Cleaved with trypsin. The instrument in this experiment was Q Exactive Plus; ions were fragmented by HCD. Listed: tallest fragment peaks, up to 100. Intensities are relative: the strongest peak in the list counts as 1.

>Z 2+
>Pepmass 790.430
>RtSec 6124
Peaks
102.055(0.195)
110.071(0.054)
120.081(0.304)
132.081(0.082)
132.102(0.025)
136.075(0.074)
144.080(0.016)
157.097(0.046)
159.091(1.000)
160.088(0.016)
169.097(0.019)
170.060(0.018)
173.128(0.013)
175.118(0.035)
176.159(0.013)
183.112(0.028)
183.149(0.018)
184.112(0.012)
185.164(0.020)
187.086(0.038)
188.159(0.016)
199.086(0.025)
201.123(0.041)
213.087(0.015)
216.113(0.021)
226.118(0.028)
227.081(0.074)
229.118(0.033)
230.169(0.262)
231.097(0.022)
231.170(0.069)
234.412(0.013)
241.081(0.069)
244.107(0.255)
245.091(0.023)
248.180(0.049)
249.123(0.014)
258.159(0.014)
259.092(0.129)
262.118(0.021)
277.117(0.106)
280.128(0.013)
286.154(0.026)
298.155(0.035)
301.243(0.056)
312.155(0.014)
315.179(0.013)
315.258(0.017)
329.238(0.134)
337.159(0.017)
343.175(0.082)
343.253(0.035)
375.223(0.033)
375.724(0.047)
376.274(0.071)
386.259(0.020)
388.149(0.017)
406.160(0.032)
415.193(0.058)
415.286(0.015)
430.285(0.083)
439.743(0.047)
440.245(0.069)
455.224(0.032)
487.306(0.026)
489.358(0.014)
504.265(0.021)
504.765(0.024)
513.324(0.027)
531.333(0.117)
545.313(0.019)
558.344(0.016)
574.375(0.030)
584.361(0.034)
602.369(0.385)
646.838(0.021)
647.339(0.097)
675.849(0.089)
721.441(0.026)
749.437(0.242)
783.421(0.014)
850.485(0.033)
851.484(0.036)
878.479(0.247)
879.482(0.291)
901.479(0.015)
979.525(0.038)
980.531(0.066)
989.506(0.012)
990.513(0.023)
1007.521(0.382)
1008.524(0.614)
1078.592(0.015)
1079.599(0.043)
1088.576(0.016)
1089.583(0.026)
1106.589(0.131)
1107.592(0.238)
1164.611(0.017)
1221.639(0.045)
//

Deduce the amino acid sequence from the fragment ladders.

Precursor m/z 790.430, charge 2+, neutral mass 1578.845 Da.

b series, read from the N-terminus, starting from a proton (1.007):
b1 329.238: +328.231 = V with the terminal +229.16
b2 430.285: +101.047 = T
b3 531.333: +101.048 = T
b4 602.369: +71.036 = A
b5 749.437: +147.068 = F
b6 878.479: +129.042 = E
b7 1007.521: +129.042 = E
b8 1106.589: +99.068 = V
Remainder from the last b ion to MH+ minus water: 455.25 = a stretch of undetermined residues

These steps get as far as [+229.1629]-VTTAFEEV[455.25], leaving the gaps open.

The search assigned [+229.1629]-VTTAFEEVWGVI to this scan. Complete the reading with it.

455.25 Da is WGVI, whose residues add up to 455.253.
Total: 1578.850 Da calculated, 1578.845 Da from the precursor.

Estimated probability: 99%
Assigned peaks:
imm(E)	102.055
imm(F)	120.081
y1	132.102
internal-GV	157.097
imm(W)	159.091
internal-EV-CO	201.123
internal-WG-CO	216.113
internal-EV	229.118
cleaved tag	230.169
internal-EE-CO	231.097
y2	231.170
internal-EE-H2O	241.081
internal-WG	244.107
internal-FE-CO	249.123
internal-VW-CO	258.159
internal-EE	259.092
internal-FE	277.117
internal-VW	286.154
a1	301.243
b1	329.238
internal-VWG	343.175
internal-FEE-H2O	388.149
internal-FEE	406.160
internal-EVW	415.193
b2	430.285
b3-H2O	513.324
b3	531.333
a4	574.375
b4-H2O	584.361
b4	602.369
a5	721.441
b5	749.437
a6	850.485
b6	878.479
a7	979.525
b7-H2O	989.506
b7	1007.521
a8	1078.592
b8-H2O	1088.576
b8	1106.589